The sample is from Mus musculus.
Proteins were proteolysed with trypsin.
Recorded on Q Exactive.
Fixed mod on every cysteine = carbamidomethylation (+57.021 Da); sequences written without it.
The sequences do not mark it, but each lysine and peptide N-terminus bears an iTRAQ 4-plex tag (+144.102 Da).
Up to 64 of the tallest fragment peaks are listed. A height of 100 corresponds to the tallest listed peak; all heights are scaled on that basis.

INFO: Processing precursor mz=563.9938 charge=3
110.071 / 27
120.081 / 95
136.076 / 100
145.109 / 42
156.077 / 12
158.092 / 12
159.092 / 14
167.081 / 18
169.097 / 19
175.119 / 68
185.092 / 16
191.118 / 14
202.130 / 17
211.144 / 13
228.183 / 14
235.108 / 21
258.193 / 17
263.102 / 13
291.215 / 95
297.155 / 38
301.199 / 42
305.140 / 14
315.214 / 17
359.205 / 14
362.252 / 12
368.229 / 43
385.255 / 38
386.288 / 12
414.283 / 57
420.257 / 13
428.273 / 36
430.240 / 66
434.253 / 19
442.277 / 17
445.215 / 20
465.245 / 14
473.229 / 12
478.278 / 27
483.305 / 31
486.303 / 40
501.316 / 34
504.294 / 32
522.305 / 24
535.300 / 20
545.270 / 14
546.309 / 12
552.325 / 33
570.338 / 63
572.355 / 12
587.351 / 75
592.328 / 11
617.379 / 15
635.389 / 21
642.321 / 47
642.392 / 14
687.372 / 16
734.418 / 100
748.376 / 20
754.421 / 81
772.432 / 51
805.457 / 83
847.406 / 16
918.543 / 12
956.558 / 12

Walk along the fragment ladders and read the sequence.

Precursor: m/z 563.9938; charge: 3+; neutral mass: 1688.960 Da.

Starting from water plus a proton (19.018), the y series reads from the C-terminus:
y1 175.119: +156.101 = R
y3 385.255: +210.136 = possibly L/I + P
y4 486.303: +101.048 = T
y5 587.351: +101.048 = T
y6 734.418: +147.067 = F
y7 805.457: +71.039 = A
y8 918.543: +113.086 = L/I
Delta mass, final y ion to intact peptide (MH+): 771.42 = a stretch that the mass alone does not identify

The b series is read from the N-terminus and starts from a proton (1.007):
b1 202.130: +201.123 = G with the terminal +144.10
b2 301.199: +99.069 = V
b3 414.283: +113.084 = L/I
b4 501.316: +87.033 = S
b ion 772.432: +271.116 = possibly D + R
b ion 956.558: +184.126 = possibly A + L/I

Sequence with mass gaps: GVLS<gap 271.116>LAFTT<gap 210.136>R. L is written for L/I.

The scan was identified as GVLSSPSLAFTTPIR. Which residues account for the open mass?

The gap of 271.116 is SPS, calculated 271.117.
The gap of 210.136 is PI, calculated 210.137.
Its calculated mass is 1688.958 Da, and the precursor gives 1688.960.

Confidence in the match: 99%
Peak assignments: 120.08 = imm F, 145.11 = cleaved tag, 158.09 = y1-NH3, 167.08 = int SP-H2O, 175.12 = y1, 185.09 = int SP, 202.13 = b1, 211.14 = int PI, 301.20 = b2, 368.23 = y3-NH3, 385.26 = y3, 386.29 = a3, 414.28 = b3, 483.31 = b4-H2O, 486.30 = y4, 501.32 = b4, 570.34 = b5-H2O, 587.35 = y5, 734.42 = y6, 754.42 = b7-H2O, 772.43 = b7, 805.46 = y7, 918.54 = y8, 956.56 = b9